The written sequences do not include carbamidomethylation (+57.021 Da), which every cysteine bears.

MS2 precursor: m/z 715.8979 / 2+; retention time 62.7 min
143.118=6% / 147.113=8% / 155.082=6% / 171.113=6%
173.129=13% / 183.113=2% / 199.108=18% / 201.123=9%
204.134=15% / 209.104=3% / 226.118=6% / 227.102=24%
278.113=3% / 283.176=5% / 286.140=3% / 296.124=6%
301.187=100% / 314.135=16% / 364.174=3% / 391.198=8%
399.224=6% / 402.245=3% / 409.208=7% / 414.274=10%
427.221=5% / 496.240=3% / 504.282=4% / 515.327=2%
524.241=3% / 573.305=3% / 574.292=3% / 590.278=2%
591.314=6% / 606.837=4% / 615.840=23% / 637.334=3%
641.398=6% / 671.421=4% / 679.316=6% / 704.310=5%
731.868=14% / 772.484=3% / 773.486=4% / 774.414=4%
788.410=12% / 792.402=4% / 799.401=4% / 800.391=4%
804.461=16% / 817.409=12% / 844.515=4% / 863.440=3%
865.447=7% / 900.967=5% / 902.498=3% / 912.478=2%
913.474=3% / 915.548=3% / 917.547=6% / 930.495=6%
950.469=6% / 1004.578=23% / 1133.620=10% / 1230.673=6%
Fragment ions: y1 147.11; y2 204.13; y3 301.19; y4 414.27; y6 641.40; y7 804.46; y8 917.55; y9 1004.58; y10 1133.62; y11 1230.67; y11++ 615.84; b2 201.12; b4 427.22; y3-H2O 283.18; y11-H2O++ 606.84; b2-H2O 183.11; b4-H2O 409.21; b5-H2O 496.24; a2 173.13; a4 399.22; internal-PG 155.08; internal-PQ[+0.9840]-CO 199.11; internal-PQ[+0.9840] 227.10; internal-YN 278.11; internal-SPQ[+0.9840]-H2O 296.12; internal-SPQ[+0.9840] 314.14; internal-IYN 391.20; internal-IYNL 504.28; internal-PQ[+0.9840]SIY 590.28
Suggested sequence: LSPQ[+0.9840]SIYNLLPGK
Confidence: very high, 99%
Precursor error: -0.3 ppm
Species: Mus musculus
Observed mass: 1429.781 Da
Residues the ladder does not order: L1-S2, N8-L9

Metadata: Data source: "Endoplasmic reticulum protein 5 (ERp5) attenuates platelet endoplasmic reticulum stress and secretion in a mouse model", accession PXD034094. Material from Mus musculus was analysed. The sample: genotype: wild type; material: platelet releasate; treatment: thrombin 0.5 U/ml; time: 5 min; sex: male. For digestion, trypsin was used. Which instrument and fragmentation? Q Exactive HF and HCD.